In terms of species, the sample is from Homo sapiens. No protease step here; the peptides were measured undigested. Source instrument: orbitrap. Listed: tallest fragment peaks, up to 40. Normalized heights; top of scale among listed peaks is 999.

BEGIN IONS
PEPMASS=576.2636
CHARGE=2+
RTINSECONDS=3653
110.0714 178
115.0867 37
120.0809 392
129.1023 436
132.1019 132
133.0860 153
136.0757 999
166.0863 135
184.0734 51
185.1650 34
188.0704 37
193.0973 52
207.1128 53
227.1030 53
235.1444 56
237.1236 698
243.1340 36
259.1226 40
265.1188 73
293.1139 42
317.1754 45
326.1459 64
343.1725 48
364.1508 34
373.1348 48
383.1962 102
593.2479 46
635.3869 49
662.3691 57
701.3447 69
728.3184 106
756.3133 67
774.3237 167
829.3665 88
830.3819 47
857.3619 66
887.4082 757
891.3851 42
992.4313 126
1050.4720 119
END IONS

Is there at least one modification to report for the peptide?
No, there is none to report.

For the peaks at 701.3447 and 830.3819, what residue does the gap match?
Taking the difference yields 129.0372, in agreement with glutamate (E), residue mass 129.0426.

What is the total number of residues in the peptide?
Number of residues: 9.

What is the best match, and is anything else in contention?
TYGERFCYL 0.99

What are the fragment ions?
120.08,Imm-F
132.10,y1
136.08,Imm-Y
237.12,a2
265.12,b2
343.17,internal-GER
701.34,y5
829.37,a7
830.38,y6
857.36,b7
887.41,y7
1050.47,y8

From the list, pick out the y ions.
y1, y5, y6, y7 and y8.

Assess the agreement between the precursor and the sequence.
The error is +0.8 ppm relative to the theoretical m/z of 576.2631.